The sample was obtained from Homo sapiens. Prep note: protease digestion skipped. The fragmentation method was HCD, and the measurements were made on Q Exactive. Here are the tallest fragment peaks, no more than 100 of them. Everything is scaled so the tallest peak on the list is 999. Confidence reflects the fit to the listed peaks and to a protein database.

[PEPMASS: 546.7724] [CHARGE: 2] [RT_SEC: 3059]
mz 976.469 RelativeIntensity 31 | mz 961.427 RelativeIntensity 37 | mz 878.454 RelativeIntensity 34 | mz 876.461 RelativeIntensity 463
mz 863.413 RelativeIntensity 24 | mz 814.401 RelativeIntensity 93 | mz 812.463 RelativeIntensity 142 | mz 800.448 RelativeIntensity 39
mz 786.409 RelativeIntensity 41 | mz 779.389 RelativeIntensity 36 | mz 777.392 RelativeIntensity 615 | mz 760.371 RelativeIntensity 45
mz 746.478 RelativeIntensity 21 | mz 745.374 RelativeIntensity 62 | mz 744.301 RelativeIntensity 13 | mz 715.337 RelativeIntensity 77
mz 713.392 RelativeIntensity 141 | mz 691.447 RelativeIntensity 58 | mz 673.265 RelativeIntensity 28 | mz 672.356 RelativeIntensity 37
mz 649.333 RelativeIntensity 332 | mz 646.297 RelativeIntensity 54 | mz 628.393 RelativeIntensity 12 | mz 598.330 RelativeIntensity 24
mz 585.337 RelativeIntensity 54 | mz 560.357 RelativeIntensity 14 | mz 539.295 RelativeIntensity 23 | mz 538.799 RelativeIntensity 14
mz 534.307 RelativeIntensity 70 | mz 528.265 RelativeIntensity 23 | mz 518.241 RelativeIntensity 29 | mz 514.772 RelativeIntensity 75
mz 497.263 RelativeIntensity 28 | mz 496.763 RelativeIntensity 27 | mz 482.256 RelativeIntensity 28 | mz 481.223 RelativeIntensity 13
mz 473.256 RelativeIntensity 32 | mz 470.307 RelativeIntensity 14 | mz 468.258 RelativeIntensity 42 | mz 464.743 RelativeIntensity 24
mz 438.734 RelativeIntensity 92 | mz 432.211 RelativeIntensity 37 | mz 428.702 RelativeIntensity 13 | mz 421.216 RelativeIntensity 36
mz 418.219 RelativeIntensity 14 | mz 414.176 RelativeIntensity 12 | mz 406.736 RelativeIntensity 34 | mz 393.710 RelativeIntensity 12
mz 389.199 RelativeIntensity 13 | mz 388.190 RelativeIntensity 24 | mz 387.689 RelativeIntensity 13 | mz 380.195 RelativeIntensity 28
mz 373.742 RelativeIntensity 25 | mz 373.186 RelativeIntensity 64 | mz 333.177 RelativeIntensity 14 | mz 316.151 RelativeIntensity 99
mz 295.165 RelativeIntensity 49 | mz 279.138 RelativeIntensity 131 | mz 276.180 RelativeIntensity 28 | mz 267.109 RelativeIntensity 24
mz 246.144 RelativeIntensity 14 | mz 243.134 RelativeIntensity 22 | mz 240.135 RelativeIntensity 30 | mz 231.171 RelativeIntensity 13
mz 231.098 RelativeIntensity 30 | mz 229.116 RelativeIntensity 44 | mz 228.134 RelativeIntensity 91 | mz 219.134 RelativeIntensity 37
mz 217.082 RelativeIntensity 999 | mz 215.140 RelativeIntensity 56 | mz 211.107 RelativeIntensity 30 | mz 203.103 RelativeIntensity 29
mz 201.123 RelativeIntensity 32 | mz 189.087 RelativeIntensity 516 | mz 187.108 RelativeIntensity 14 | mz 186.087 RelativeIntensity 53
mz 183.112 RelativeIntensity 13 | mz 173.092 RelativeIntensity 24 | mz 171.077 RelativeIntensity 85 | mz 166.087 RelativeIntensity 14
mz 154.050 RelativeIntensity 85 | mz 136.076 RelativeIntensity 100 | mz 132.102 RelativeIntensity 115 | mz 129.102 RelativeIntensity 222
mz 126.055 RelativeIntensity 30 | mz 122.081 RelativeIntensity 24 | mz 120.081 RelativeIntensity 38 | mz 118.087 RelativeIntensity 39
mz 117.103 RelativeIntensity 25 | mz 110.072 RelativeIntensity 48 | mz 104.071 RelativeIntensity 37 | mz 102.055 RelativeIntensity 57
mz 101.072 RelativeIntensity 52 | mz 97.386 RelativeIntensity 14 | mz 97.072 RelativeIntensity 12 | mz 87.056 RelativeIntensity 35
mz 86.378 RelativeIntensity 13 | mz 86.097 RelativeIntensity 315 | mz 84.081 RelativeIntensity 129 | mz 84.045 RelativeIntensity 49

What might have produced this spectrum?
  SEVQDRVM[+15.9949]L (very strong, 99%)

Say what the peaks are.
y1 = 132.102, y2 = 279.138, y4 = 534.307, y5 = 649.333, y6 = 777.392, y6²⁺ = 389.199, y7 = 876.461, y7²⁺ = 438.734, b2 = 217.082, b3 = 316.151, b6 = 715.337, b7 = 814.401, b8²⁺ = 481.223, y2-CH4SO = 215.140, y4-CH4SO = 470.307, y5-CH4SO = 585.337, y6-CH4SO = 713.392, y6-NH3 = 760.371, y6-H2O²⁺ = 380.195, y7-CH4SO = 812.463, y7-CH4SO²⁺ = 406.736, a2 = 189.087, a7 = 786.409, precursor-CH4SO²⁺ = 514.772, internal EV-CO = 201.123, internal EV-H2O = 211.107, internal VQ = 228.134, internal EV = 229.116, internal DRVM[+15.9949] = 518.241, immonium E-H2O = 84.045, immonium L/I = 86.097, immonium Q = 101.072, immonium E = 102.055

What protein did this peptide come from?
Protein yippee-like 5 (YPEL5, P62699), residues 54 to 62.

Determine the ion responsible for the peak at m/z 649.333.
You are looking at y5 at m/z 649.333, which corresponds to the last 5 residues (DRVML), charge 1+.